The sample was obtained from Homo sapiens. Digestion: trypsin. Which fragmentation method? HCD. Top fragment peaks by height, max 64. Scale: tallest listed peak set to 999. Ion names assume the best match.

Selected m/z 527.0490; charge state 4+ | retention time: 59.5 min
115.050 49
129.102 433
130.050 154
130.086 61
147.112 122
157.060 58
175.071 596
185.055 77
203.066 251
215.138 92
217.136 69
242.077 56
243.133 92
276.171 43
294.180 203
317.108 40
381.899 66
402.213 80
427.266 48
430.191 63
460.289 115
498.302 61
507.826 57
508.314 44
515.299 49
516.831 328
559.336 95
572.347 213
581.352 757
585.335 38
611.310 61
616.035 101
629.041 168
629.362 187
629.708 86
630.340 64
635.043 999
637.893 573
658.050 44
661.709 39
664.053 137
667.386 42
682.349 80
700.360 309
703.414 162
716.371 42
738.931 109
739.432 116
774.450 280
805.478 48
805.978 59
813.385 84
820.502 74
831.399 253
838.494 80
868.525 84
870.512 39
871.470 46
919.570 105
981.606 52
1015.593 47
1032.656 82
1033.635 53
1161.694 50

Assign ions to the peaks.
y1 +K (147.112), y2 +F (294.180), y6 (820.502), y7 +V (919.570), y7^2+ (460.289), y8 +L (1032.656), y8^2+ (516.831), y9 +E (1161.694), y9^2+ (581.352), y10^2+ +I (637.893), y11^2+ +M (703.414), y12^2+ +A (738.931), y13^2+ +A (774.450), y14^2+ +K (838.494), y14^3+ (559.336), y16^3+ +GL (616.035), y17^3+ +G (635.043), y18^3+ +S (664.053), b2 +DS (203.066), b4 +GG (317.108), b5 +L (430.191), b8 +KAA (700.360), b9 +M (831.399), y1-H2O (129.102), y1-NH3 (130.086), y2-H2O (276.171), y8-H2O^2+ (507.826), y8-NH3^2+ (508.314), y9-H2O^2+ (572.347), b2-H2O (185.055), b3-H2O (242.077), b7-H2O (611.310), b8-H2O (682.349), b9-H2O (813.385), a2 (175.071), internal GG (115.050), internal IE-CO (215.138), internal IE (243.133), internal KAAM (402.213), internal LVER (498.302), y12^2+ isotope (739.432)

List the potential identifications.
DSGGLKAAMIELVERLKFK, 0.99